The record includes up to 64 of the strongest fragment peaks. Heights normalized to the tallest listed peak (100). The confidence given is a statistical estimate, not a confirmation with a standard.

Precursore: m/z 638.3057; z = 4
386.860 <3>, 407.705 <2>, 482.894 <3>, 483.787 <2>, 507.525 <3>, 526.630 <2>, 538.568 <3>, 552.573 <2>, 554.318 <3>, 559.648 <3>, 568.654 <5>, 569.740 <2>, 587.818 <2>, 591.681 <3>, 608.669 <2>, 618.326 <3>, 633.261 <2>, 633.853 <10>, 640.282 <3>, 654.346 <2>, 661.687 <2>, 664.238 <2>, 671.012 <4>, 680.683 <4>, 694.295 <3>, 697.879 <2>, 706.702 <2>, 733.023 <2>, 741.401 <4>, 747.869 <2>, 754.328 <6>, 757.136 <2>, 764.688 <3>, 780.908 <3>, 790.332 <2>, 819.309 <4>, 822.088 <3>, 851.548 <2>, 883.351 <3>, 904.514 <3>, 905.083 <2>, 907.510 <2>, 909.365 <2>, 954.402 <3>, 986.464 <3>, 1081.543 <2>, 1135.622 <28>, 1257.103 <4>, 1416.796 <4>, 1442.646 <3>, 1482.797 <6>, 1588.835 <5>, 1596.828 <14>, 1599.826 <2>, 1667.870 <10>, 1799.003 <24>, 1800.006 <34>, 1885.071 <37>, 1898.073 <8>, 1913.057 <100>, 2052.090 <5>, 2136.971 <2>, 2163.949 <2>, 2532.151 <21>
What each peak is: 851.548 is y8, 483.787 is y9(2+), 697.879 is y13(2+), 741.401 is y14(2+), 1596.828 is y15, 1667.870 is y16, 883.351 is b7, 954.402 is b8
Suggested sequence: SYKMEDEADSEEGLDLKGGHVIK
How sure: strong
Alternative assignments: nothing close
Mods: none; Molecular formula: C108H172N28O41S; Calculated monoisotopic mass: 2549.1955 Da; Precursor error: -0.7 ppm; Matched intensity: 9%; Cleavages seen: 6 of 22; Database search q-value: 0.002; Measured neutral mass: 2549.194 Da

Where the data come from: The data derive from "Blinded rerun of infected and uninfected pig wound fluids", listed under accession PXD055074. Source organism: Sus scrofa domesticus. The proteins underwent trypsin digestion. Data were collected on timsTOF HT.